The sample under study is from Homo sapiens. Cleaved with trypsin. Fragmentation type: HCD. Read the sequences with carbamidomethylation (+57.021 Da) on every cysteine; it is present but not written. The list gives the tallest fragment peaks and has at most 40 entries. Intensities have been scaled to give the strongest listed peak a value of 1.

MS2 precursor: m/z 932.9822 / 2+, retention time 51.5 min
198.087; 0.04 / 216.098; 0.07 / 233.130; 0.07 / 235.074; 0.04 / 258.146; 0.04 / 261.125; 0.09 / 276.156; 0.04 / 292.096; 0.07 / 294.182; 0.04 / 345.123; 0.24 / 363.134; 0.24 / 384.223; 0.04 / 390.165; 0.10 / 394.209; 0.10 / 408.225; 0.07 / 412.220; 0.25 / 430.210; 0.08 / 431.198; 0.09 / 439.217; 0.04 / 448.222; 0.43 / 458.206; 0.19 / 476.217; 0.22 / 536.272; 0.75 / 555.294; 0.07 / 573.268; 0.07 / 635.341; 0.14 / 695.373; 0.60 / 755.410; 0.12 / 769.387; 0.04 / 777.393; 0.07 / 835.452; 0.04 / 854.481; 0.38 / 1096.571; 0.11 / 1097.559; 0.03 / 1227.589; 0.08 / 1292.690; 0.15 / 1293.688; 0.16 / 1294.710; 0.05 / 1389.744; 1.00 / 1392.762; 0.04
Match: AGSM[+15.9949]LPPVNFSIVPYEK
Estimated confidence: 99%
Close rivals: n/a
Molecular formula: C86H133N19O25S
Calculated mass: 1863.9441 Da
Error: +3.1 ppm
Matched intensity: 83%
Cleavages seen: 10 of 16
Protein: Spermatogenesis-associated serine-rich protein 1 (SPATS1, Q496A3)
Residues: 221-237
Species: Homo sapiens
Observed mass: 1863.950 Da
Order not shown by the fragments: A1-S3, P7-V8, N9-F10, S11-I12, E16-K17
Identified fragments:
276.156	y_2
439.217	y_3
536.272	y_4
635.341	y_5
835.452	y_7
1096.571	y_9
1292.690	y_11
1389.744	y_12
695.373	y_12++
216.098	b_3
363.134	b_4
476.217	b_5
573.268	b_6
769.387	b_8
258.146	y_2-H2O
198.087	b_3-H2O
345.123	b_4-H2O
412.220	b_5-CH4SO
458.206	b_5-H2O
448.222	a_5
233.130	internal M[+15.9949]L-CO
235.074	internal SM[+15.9949]
261.125	internal M[+15.9949]L
292.096	internal GSM[+15.9949]
294.182	internal PPV
390.165	internal PYE
408.225	internal PPVN
555.294	internal PPVNF
1293.688	y_11 13C